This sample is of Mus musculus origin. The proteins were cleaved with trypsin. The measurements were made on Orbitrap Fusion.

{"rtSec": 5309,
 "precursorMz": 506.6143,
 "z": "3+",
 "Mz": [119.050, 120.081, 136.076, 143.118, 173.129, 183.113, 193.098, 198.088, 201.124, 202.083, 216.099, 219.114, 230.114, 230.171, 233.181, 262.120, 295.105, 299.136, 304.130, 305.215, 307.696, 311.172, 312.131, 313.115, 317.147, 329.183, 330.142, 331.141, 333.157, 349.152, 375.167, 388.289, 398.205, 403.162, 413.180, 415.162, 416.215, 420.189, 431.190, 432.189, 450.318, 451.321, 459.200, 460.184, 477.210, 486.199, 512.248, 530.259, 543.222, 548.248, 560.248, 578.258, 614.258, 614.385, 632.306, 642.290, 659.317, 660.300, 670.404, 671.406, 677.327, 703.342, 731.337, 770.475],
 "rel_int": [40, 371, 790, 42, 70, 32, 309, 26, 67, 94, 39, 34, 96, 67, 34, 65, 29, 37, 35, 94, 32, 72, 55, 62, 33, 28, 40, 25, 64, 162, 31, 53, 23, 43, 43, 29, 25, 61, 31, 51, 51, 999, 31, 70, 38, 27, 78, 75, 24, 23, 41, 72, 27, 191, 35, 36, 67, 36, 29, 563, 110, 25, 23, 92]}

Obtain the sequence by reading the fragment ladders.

The precursor appears at m/z 506.6143 with charge 3+; its neutral mass is 1516.821 Da.

y fragments, read from the C-terminus, starting with one water and one proton (19.018):
y1 451.321: +432.303 = K(+304.21)
y2 614.385: +163.064 = Y
y3 671.406: +57.021 = G
y4 770.475: +99.069 = V
Gap between the last y ion and the whole peptide (MH+): 747.35 = unidentified residues

With a proton (1.007) as the starting point, the b ladder from the N-terminus reads:
b2 201.124: +200.117 = possibly L/I + S, or T + V
b3 329.183: +128.059 = Q
b4 416.215: +87.032 = S
b5 530.259: +114.044 = N
b6 677.327: +147.068 = F

The complement of y 770.475 lies 71.03 from b 677.327: A

So far the sequence reads <gap 200.117>QSNFAVGYK[+304.2071], with masses in place of the unread parts.

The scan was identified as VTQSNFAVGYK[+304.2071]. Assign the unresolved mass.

200.117 Da is VT, whose residues add up to 200.116.
The whole peptide comes to 1516.821 Da, against 1516.821 measured.

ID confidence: 99%
What each peak is: 451.321: y1 +K[+304.2071], 614.385: y2 +Y, 307.696: y2^2, 671.406: y3 +G, 770.475: y4 +V, 201.124: b2 +VT, 329.183: b3 +Q, 416.215: b4 +S, 530.259: b5 +N, 677.327: b6 +F, 183.113: b2-H2O, 311.172: b3-H2O, 398.205: b4-H2O, 512.248: b5-H2O, 659.317: b6-H2O, 660.300: b6-NH3, 731.337: b7-NH3, 173.129: a2, 198.088: int(QS-H2O), 202.083: int(SN), 216.099: int(QS), 219.114: int(FA), 230.114: int(TQ), 262.120: int(NF), 299.136: int(TQS-H2O), 312.131: int(QSN-H2O), 317.147: int(TQS), 330.142: int(QSN), 331.141: int(SNF-H2O), 333.157: int(NFA), 349.152: int(SNF), 420.189: int(SNFA), 431.190: int(TQSN), 477.210: int(QSNF), 120.081: F immonium, 136.076: Y immonium, 305.215: whole tag